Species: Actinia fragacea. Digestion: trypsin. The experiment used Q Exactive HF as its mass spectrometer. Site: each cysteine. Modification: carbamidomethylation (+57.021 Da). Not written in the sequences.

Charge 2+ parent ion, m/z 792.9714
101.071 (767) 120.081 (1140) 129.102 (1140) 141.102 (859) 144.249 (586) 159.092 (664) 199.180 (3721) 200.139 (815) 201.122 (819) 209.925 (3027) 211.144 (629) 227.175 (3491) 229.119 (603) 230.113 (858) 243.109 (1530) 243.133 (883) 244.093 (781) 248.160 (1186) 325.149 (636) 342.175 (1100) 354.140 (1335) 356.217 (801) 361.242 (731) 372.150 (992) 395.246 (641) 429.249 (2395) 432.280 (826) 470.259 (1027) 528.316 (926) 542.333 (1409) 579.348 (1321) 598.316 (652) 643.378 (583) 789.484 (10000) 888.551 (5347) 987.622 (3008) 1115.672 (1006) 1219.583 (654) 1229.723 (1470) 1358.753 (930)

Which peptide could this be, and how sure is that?
LLENQVVPIFAITK, probability 0.99

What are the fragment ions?
y7 = 789.484; y8 = 888.551; a2 = 199.180; b2 = 227.175; y9 = 987.622; internal PIFA = 429.249; internal NQ = 243.109; y11 = 1229.723; internal PIFAI = 542.333; internal ENQ-H2O = 354.140; y5 = 579.348; y2 = 248.160; y1-H2O = 129.102; immonium F = 120.081; internal NQV = 342.175; b4 = 470.259; y10 = 1115.672; internal ENQ = 372.150; y12 = 1358.753; internal LE = 243.133; y4 = 432.280; b3 = 356.217; internal EN = 244.093; immonium Q = 101.071; y3 = 361.242; b5 = 598.316; y7²⁺ = 395.246; internal PI = 211.144; internal PIFAIT = 643.378

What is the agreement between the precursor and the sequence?
Computed m/z 792.9716, giving -0.3 ppm error.